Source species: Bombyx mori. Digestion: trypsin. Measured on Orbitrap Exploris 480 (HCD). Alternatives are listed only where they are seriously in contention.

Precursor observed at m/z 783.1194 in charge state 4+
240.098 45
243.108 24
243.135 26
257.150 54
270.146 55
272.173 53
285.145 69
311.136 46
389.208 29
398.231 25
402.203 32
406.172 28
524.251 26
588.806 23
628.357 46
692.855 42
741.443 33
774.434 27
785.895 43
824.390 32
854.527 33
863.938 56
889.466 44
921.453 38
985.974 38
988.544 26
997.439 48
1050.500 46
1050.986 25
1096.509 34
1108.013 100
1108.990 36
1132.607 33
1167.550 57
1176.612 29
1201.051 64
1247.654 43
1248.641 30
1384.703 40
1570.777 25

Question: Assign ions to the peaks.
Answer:
y2 272.173
y5 628.357
y6 741.443
y7 854.527
y9 1132.607
y10 1247.654
y11 1384.703
y11 2+ 692.855
y12 1570.777
y12 2+ 785.895
y14 2+ 863.938
y15 2+ 921.453
y16 2+ 985.974
y17 2+ 1050.500
y18 2+ 1108.013
y19 2+ 1201.051
b3-H2O 270.146
internal IE 243.135

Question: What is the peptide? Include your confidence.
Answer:
1. SSIEQALWDEEDGVWHDYDILNNKPR | 99%